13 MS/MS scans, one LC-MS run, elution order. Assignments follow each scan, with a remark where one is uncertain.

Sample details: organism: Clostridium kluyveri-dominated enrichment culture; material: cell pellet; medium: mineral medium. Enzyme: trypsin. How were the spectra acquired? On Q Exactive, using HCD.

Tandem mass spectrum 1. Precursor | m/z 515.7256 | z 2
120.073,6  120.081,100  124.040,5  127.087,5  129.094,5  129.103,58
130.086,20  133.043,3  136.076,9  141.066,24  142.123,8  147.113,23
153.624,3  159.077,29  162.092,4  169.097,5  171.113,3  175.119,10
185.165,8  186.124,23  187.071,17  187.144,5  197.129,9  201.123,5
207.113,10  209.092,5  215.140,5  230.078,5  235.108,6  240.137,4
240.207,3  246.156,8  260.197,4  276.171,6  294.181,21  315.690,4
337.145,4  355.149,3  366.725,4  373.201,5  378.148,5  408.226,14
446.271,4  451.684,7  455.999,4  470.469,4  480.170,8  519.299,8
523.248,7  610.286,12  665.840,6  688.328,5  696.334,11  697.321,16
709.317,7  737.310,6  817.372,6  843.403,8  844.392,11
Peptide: GEFSSN[Deamidated]NFK
Chance of being right: 90%
Runners-up: GEFSSNN[Deamidated]FK (prob. 5%)
Calculated mass: 1029.4403 Da; Precursor mass error: -3.6 ppm; Bond coverage: 7 of 8; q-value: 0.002
What each peak is for the first candidate: 120.081 is F immonium, 129.103 is y(1)-H2O, 159.077 is a(2), 147.113 is y(1), 294.181 is y(2), 130.086 is y(1)-NH3, 187.071 is b(2), 697.321 is y(6), 408.226 is y(3), 610.286 is y(5), 844.392 is y(7), 207.113 is FS-CO internal, 523.248 is y(4), 235.108 is FS internal, 276.171 is y(2)-H2O, 230.078 is N[Deamidated]N internal

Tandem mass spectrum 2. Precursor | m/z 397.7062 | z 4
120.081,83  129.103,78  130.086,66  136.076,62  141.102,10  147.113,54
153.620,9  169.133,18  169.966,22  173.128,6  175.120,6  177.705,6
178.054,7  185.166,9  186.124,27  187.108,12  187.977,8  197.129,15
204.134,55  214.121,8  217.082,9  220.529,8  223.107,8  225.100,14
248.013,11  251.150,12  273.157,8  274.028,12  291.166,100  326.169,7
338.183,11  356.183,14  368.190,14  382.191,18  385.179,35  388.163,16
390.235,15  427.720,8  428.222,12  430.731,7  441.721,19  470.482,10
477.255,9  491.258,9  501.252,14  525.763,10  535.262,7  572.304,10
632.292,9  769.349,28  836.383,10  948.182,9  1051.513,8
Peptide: YSHIMHLVSEVSGK isolated at M+1
Chance of being right: 99%
Calculated mass: 1585.7923 Da; Bond coverage: 10 of 13; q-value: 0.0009
What each peak is: 291.166 is y(3), 129.103 is y(1)-H2O, 130.086 is y(1)-NH3, 136.076 is Y immonium, 204.134 is y(2), 147.113 is y(1), 385.179 is b(6)++, 769.349 is b(6), 186.124 is y(2)-H2O, 441.721 is b(7)++, 382.191 is HIM internal, 388.163 is b(3), 390.235 is y(4), 501.252 is b(4), 225.100 is SH internal, 251.150 is HI internal, 187.108 is y(2)-NH3, 338.183 is SHI internal, 525.763 is b(9)-H2O++, 217.082 is SE internal, 491.258 is b(8)++, 632.292 is b(5), 273.157 is y(3)-H2O, 223.107 is a(2), 535.262 is y(10)-NH3++

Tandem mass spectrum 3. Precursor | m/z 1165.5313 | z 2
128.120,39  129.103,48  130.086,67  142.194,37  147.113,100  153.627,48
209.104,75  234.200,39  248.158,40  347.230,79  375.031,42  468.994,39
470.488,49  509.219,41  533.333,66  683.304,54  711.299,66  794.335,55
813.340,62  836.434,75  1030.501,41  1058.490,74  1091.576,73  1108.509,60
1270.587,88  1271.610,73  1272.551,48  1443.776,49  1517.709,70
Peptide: ISDEEHTFVYDNDTESVSIK isolated at M+2
Chance of being right: 80%
Runners-up: ISDEEHTFVYDN[Deamidated]DTESVSIK isolated at M+1 (prob. 10%)
What each peak is for the first candidate: 147.113 is y(1), 1270.587 is y(11), 347.230 is y(3), 1058.490 is b(9), 130.086 is y(1)-NH3, 533.333 is y(5), 711.299 is b(6), 794.335 is b(7)-H2O, 683.304 is a(6), 129.103 is y(1)-H2O

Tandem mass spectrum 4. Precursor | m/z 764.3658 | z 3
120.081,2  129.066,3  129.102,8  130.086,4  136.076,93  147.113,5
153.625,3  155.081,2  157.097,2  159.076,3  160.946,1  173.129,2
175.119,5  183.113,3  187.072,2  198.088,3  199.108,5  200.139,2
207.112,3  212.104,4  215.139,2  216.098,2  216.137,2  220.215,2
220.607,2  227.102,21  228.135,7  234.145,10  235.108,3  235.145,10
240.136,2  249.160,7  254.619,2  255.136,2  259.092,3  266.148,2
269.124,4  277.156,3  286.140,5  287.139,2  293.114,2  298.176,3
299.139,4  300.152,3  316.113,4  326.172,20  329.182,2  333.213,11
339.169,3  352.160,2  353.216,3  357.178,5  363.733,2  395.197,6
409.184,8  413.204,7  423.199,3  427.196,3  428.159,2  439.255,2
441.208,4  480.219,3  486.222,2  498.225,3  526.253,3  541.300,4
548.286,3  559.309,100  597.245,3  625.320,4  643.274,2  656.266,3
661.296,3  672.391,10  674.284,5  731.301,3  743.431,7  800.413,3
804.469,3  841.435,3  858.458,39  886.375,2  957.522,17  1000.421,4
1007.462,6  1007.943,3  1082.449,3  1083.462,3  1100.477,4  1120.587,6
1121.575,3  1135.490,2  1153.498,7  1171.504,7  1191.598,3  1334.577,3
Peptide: AGVEEGMGPGGGTAYVN[Deamidated]AIPEVSK
Chance of being right: 99%
Calculated mass: 2290.0787 Da; Precursor mass error: -1.4 ppm; Bond coverage: 16 of 23; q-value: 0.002
What each peak is: 559.309 is y(5), 136.076 is Y immonium, 858.458 is y(8), 227.102 is PE internal, 326.172 is PEV internal, 957.522 is y(9), 333.213 is y(3), 672.391 is y(6), 234.145 is y(2), 129.102 is y(1)-H2O, 1171.504 is b(14), 413.204 is PEVS internal, 743.431 is y(7), 1153.498 is b(14)-H2O, 228.135 is b(3), 1120.587 is y(10), 147.113 is y(1), 199.108 is PE-CO internal, 674.284 is b(7), 357.178 is b(4), 286.140 is GVE internal, 269.124 is GPGG internal, 1100.477 is b(13), 441.208 is PGGGTA internal, 130.086 is y(1)-NH3, 541.300 is y(5)-H2O, 316.113 is EEG internal, 212.104 is GPG internal, 159.076 is GT internal, 129.066 is b(2), 1334.577 is b(15), 1082.449 is b(13)-H2O, 339.169 is b(4)-H2O, 656.266 is b(7)-H2O, 841.435 is y(8)-NH3, 207.112 is AY-CO internal, 259.092 is EE internal, 800.413 is y(17)-H2O++, 731.301 is b(8), 235.108 is AY internal, 198.088 is GGT-H2O internal, 439.255 is IPEV internal, 486.222 is b(5), 329.182 is a(4), 187.072 is EG internal, 216.098 is GGT internal, 200.139 is a(3), 157.097 is GV internal, 216.137 is y(2)-H2O, 155.081 is GP internal

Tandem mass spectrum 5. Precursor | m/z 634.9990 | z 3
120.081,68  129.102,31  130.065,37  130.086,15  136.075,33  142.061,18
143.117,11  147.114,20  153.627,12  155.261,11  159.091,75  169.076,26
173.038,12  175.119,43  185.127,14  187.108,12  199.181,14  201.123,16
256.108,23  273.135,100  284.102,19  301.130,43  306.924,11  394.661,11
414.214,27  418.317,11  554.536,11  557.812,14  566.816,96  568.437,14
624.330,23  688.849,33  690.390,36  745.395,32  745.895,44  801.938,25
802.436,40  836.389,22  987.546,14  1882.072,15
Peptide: NWILEN[Deamidated]QTGRPSFIAR
Chance of being right: 90%
Calculated mass: 1901.9748 Da; Precursor mass error: +0.2 ppm; Bond coverage: 7 of 15; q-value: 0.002
What each peak is: 273.135 is a(2), 566.816 is y(10)++, 159.091 is W immonium, 120.081 is F immonium, 745.895 is y(13)++ 13C, 175.119 is y(1), 301.130 is b(2), 802.436 is y(14)++ 13C, 690.390 is y(6), 688.849 is y(12)++, 745.395 is y(13)++, 414.214 is b(3), 801.938 is y(14)++, 624.330 is y(11)++, 284.102 is b(2)-NH3, 987.546 is y(9)-NH3, 185.127 is IA internal, 557.812 is y(10)-H2O++

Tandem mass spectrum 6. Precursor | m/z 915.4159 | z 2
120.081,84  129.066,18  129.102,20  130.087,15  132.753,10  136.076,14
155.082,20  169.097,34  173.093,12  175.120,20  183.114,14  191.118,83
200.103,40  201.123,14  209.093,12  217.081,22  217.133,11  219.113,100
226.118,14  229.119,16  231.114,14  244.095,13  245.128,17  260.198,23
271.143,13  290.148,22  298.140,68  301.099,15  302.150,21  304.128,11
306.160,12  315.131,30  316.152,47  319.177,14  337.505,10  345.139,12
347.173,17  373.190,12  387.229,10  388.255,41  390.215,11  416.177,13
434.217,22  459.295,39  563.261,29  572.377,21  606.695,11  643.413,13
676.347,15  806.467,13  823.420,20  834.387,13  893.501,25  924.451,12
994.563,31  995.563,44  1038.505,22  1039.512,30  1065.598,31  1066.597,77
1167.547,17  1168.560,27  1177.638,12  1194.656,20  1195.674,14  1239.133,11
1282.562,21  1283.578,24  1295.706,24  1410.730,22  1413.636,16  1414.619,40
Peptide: VSEVMDENTFIEQMR isolated at M+2
Chance of being right: 99%
Calculated mass: 1826.8179 Da; Bond coverage: 12 of 14; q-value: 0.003
What each peak is: 120.081 is F immonium, 298.140 is b(3)-H2O, 316.152 is b(3), 169.097 is b(2)-H2O, 1039.512 is y(8) 13C, 563.261 is y(4), 1168.560 is y(9) 13C, 434.217 is y(3), 1038.505 is y(8), 1282.562 is y(10), 823.420 is y(6), 175.120 is y(1), 1167.547 is y(9), 1413.636 is y(11), 676.347 is y(5), 924.451 is y(7), 306.160 is y(2), 345.139 is ENT internal

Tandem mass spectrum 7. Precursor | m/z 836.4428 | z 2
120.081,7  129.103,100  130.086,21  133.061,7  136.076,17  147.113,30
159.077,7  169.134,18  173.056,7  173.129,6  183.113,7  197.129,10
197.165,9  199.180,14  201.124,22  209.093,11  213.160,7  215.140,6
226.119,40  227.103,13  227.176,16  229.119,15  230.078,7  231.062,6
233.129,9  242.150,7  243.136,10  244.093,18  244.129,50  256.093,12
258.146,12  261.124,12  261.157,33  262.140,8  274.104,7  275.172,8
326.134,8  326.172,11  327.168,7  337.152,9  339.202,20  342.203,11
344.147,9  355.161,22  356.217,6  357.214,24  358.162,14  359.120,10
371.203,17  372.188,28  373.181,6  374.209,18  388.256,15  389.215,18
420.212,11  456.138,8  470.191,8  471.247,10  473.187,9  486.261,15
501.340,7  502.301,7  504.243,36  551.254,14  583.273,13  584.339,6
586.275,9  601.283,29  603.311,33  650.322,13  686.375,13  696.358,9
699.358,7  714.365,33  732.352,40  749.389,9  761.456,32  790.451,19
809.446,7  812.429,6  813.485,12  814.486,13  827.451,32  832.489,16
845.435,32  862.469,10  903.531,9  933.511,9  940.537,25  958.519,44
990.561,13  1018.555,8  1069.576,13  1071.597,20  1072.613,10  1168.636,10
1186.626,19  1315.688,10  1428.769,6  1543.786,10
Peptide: ILDIEDIKIDEPMK
Chance of being right: 98%
Calculated mass: 1670.8801 Da; Precursor mass error: -5.4 ppm; Bond coverage: 8 of 13; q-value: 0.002
What each peak is: 129.103 is y(1)-H2O, 732.352 is y(6), 504.243 is y(4), 714.365 is y(12)-H2O++, 827.451 is p-H2O++, 147.113 is y(1), 940.537 is b(8), 130.086 is y(1)-NH3, 227.176 is b(2), 199.180 is a(2), 261.124 is y(2)-NH3, 342.203 is b(3), 1168.636 is b(10), 699.358 is b(6), 584.339 is b(5), 812.429 is b(7)

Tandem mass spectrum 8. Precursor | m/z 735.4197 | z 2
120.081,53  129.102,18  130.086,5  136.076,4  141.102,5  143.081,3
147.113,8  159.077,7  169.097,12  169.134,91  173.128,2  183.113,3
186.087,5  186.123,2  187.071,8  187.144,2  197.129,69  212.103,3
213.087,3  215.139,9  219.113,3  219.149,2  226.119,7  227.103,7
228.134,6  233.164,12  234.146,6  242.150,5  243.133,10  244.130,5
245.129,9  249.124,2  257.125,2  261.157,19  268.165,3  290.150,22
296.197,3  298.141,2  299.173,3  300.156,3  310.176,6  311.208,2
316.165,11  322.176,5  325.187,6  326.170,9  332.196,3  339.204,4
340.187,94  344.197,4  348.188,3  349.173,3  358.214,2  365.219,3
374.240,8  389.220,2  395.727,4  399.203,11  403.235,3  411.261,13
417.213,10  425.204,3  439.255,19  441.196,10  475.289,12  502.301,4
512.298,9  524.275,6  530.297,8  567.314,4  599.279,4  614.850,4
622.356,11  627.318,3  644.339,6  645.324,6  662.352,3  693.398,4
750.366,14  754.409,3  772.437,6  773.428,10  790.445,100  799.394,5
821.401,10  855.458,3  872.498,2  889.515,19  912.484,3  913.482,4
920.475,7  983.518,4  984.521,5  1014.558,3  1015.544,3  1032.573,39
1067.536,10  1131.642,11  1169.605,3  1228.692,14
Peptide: AGIPVE[Methyl]VPAFTLNK
Chance of being right: 90%
Calculated mass: 1468.8290 Da; Precursor mass error: -2.8 ppm; Bond coverage: 11 of 13; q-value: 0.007
What each peak is: 790.445 is y(7), 340.187 is PVE[Methyl] internal, 120.081 is F immonium, 1032.573 is y(9), 439.255 is PVE[Methyl]V internal, 261.157 is y(2), 889.515 is y(8), 129.102 is y(1)-H2O, 1228.692 is y(11), 475.289 is y(4), 1131.642 is y(10), 622.356 is y(5), 316.165 is PAF internal, 417.213 is PAFT internal, 773.428 is y(7)-NH3, 374.240 is y(3), 147.113 is y(1), 530.297 is PAFTL internal, 644.339 is PAFTLN internal, 772.437 is y(7)-H2O, 322.176 is PVE[Methyl]-H2O internal, 244.130 is y(2)-NH3, 242.150 is b(3), 130.086 is y(1)-NH3, 693.398 is y(6), 339.204 is b(4), 614.850 is y(11)++, 395.727 is y(7)++, 268.165 is GIP internal, 1014.558 is y(9)-H2O, 1015.544 is y(9)-NH3, 872.498 is y(8)-NH3, 311.208 is a(4)

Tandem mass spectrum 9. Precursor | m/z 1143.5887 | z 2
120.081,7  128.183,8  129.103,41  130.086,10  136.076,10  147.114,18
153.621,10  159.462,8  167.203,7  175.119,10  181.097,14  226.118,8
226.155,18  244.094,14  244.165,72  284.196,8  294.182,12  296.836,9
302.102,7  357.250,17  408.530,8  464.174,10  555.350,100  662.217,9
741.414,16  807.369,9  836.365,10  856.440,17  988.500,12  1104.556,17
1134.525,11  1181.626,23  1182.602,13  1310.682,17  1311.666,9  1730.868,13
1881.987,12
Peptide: KVNEGYYTLITFN[Deamidated]ADPTLPK isolated at M+1
Chance of being right: 90%
Calculated mass: 2284.1627 Da; Bond coverage: 7 of 19
What each peak is: 555.350 is y(5), 244.165 is y(2), 129.103 is y(1)-H2O, 1181.626 is b(10), 226.155 is y(2)-H2O, 147.114 is y(1), 856.440 is y(8), 357.250 is y(3), 1104.556 is y(10), 741.414 is y(7), 244.094 is NE internal, 130.086 is y(1)-NH3, 136.076 is Y immonium, 120.081 is F immonium

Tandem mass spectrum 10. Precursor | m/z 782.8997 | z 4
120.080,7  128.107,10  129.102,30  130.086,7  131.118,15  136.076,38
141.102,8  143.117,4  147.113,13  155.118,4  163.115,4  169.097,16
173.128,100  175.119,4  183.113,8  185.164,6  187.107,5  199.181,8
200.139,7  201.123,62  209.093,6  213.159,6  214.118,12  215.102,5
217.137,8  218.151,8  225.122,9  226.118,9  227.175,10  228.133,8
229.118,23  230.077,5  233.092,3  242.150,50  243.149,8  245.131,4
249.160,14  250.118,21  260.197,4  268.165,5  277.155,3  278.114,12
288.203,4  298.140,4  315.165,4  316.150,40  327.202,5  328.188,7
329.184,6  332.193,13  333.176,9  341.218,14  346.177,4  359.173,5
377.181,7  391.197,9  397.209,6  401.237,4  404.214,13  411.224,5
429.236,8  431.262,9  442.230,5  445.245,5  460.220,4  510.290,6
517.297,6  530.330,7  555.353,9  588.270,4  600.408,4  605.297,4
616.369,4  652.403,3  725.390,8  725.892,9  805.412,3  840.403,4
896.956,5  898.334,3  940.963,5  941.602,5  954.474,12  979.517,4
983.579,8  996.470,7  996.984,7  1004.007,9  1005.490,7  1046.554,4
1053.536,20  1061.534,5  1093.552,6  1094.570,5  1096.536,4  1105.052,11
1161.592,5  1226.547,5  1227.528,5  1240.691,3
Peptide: TVDLVNYISLQMEENHEQPDKIVVNKA isolated at M+2
Chance of being right: 98%
Calculated mass: 3125.5703 Da; Bond coverage: 12 of 26; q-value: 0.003
What each peak is: 173.128 is a(2), 201.123 is b(2), 316.150 is b(3), 136.076 is Y immonium, 332.193 is y(3), 1105.052 is y(19)++, 431.262 is y(4), 391.197 is NYI internal, 218.151 is y(2), 429.236 is b(4), 183.113 is b(2)-H2O, 530.330 is y(5), 996.470 is y(17)-NH3++, 377.181 is VNY internal, 328.188 is VDL internal, 200.139 is y(2)-H2O, 510.290 is b(5)-H2O, 329.184 is SLQ internal, 327.202 is LVN internal, 1161.592 is y(20)++, 442.230 is DLVN internal, 940.963 is y(16)++, 1061.534 is y(18)++, 411.224 is b(4)-H2O, 401.237 is a(4), 460.220 is SLQM internal, 315.165 is y(3)-NH3, 1096.536 is y(19)-NH3++, 298.140 is b(3)-H2O, 652.403 is PDKIVV internal, 805.412 is b(7), 1240.691 is y(11)

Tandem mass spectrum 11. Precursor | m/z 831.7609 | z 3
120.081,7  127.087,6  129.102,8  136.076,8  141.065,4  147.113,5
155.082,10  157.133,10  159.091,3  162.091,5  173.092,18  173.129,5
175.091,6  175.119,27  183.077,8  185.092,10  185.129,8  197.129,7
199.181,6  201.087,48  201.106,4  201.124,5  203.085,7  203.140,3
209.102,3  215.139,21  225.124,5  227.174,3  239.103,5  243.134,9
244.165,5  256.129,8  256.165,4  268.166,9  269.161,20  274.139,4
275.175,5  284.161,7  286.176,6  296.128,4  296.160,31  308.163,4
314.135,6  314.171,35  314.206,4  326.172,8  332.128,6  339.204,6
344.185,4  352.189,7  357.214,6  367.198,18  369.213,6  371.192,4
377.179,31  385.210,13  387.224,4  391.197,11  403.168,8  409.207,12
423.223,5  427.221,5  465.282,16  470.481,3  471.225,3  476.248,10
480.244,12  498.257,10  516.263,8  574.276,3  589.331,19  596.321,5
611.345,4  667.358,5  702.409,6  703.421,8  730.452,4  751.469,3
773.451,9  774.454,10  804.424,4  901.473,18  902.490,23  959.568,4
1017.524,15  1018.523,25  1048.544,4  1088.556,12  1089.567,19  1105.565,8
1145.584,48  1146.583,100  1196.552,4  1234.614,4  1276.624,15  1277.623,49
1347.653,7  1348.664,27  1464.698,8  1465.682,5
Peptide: ELTTAIISTVTEEGFPHAMPVHL
Chance of being right: 99%
Calculated mass: 2492.2621 Da; Precursor mass error: -0.5 ppm; Bond coverage: 13 of 22; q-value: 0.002
What each peak is: 215.139 is a(2), 269.161 is y(2), 901.473 is y(8), 465.282 is y(4), 498.257 is b(5)-H2O, 243.134 is b(2), 1464.698 is y(13), 1105.565 is y(10), 516.263 is b(5), 326.172 is b(3)-H2O, 120.081 is F immonium, 225.124 is b(2)-H2O, 667.358 is y(6), 596.321 is y(5), 427.221 is b(4)-H2O, 344.185 is b(3), 1234.614 is y(11), 1048.544 is y(9), 611.345 is b(6)-H2O, 804.424 is y(7)

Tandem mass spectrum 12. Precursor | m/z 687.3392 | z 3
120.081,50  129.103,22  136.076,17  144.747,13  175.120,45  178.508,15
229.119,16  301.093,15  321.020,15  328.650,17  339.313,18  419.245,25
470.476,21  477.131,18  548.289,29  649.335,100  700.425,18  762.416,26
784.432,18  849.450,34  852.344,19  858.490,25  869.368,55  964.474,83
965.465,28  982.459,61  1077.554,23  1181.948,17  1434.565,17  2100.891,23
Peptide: LPGNNEDELIDSLTEMIR isolated at M+1
Chance of being right: 99%
Calculated mass: 2057.9939 Da; Bond coverage: 9 of 17; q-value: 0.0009
What each peak is: 649.335 is y(5), 964.474 is y(8), 982.459 is b(9), 869.368 is b(8), 175.120 is y(1), 849.450 is y(7), 548.289 is y(4), 762.416 is y(6), 419.245 is y(3), 1077.554 is y(9), 852.344 is b(8)-NH3, 229.119 is ID internal

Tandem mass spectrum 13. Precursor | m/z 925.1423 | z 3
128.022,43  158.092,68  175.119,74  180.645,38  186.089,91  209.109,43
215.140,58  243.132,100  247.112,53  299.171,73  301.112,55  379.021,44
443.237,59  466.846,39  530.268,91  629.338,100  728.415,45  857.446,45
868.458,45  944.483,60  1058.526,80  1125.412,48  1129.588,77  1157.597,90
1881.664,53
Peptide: NAIEAGVNVSLETGM[Oxidation]LVNSEVVSGPNR isolated at M+1
Chance of being right: 90%
Calculated mass: 2771.3760 Da; Bond coverage: 12 of 26; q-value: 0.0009
What each peak is: 629.338 is y(6), 186.089 is b(2), 530.268 is y(5), 1157.597 is y(11), 1058.526 is y(10), 175.119 is y(1), 299.171 is b(3), 158.092 is a(2), 944.483 is y(9), 443.237 is y(4), 868.458 is b(9), 728.415 is y(7), 857.446 is y(8)